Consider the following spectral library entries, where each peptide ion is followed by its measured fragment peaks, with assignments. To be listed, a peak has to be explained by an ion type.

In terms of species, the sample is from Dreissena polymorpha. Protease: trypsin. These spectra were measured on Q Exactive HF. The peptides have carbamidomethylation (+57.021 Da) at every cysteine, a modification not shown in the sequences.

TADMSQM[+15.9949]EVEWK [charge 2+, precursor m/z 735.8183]
[104.054, 118] [Imm-M]
[129.102, 730] [y1-H2O]
[130.086, 158] [y1-NH3]
[145.097, 922] [a2]
[147.113, 384] [y1]
[159.091, 158] [Imm-W]
[173.092, 474] [b2]
[219.080, 303] [int MS]
[247.074, 93] [int DM]
[288.118, 999] [b3]
[333.191, 385] [y2]
[444.223, 170] [y3-H2O]
[462.234, 164] [y3]
[837.372, 95] [y6]
[988.476, 298] [y8-CH4SO]
[1052.460, 137] [y8]
Chance of being right: 99%

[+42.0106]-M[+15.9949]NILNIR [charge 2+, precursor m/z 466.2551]
[86.097, 541] [Imm-L/I]
[104.053, 117] [Imm-M]
[158.093, 29] [y1-NH3]
[175.119, 243] [y1]
[228.134, 94] [int NI]
[271.176, 88] [y2-NH3]
[288.202, 38] [y2]
[304.096, 458] [b2]
[341.217, 36] [int NIL]
[515.329, 999] [y4]
[628.413, 418] [y5]
[725.437, 34] [y6-NH3]
Chance of being right: 98%

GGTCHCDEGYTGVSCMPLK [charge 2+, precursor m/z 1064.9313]
[147.113, 314] [y1]
[183.149, 246] [int PL-CO]
[211.144, 183] [int PL]
[260.198, 141] [y2]
[298.098, 117] [int CH]
[357.249, 999] [y3]
[485.194, 214] [a5]
[488.290, 201] [y4]
[513.191, 301] [b5]
[648.325, 57] [y5]
[673.218, 123] [b6]
[735.355, 320] [y6]
[788.254, 211] [b7]
[891.446, 180] [y8]
[917.295, 169] [b8]
[974.301, 58] [b9]
[992.490, 131] [y9]
[993.496, 148] [y9 13C]
[1056.425, 57] [parent-NH3 2+]
[1137.372, 148] [b10]
[1138.377, 163] [b10 13C]
[1212.579, 136] [y11]
[1213.576, 184] [y11 13C]
[1394.518, 123] [b13]
[1395.517, 131] [b13 13C]
[1456.656, 111] [y13]
[1616.679, 124] [y14]
Chance of being right: 99%

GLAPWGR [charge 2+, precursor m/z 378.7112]
[70.066, 643] [Imm-P]
[86.097, 527] [Imm-L/I]
[143.118, 999] [a2]
[171.113, 859] [b2]
[175.119, 231] [y1]
[232.141, 96] [y2]
[256.145, 60] [int PW-CO]
[258.140, 778] [y4 2+]
[284.141, 146] [int PW]
[418.220, 454] [y3]
[515.272, 755] [y4]
[586.310, 269] [y5]
Chance of being right: 99%

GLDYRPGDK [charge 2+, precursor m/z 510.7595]
[84.081, 471] [Imm-K-NH3]
[86.097, 602] [Imm-L/I]
[129.102, 489] [y1-H2O]
[130.086, 367] [y1-NH3]
[136.076, 425] [Imm-Y]
[143.118, 999] [a2]
[147.113, 457] [y1]
[171.113, 317] [b2]
[270.108, 43] [int PGD]
[368.192, 162] [y6 2+]
[416.215, 70] [y4]
[435.200, 46] [int DYR]
[572.314, 52] [y5]
[735.377, 184] [y6]
[850.405, 361] [y7]
Chance of being right: 99%

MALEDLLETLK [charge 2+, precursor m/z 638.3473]
[104.053, 525] [Imm-M]
[129.102, 114] [y1-H2O]
[130.087, 70] [y1-NH3]
[147.113, 165] [y1]
[157.133, 116] [int AL-CO]
[175.090, 940] [a2]
[185.128, 103] [int AL]
[197.129, 70] [int TL-H2O]
[203.085, 999] [b2]
[215.139, 273] [int TL]
[229.119, 54] [int DL]
[243.134, 255] [int LE]
[260.198, 98] [y2]
[316.170, 207] [b3]
[342.202, 73] [int DLL]
[358.161, 211] [int LED]
[361.245, 287] [y3]
[471.246, 110] [int LEDL]
[472.275, 80] [y4-H2O]
[490.287, 226] [y4]
[603.373, 230] [y5]
[716.454, 188] [y6]
[831.482, 505] [y7]
[942.519, 118] [y8-H2O]
[960.528, 521] [y8]
[1073.606, 334] [y9]
[1144.644, 192] [y10]
Chance of being right: 99%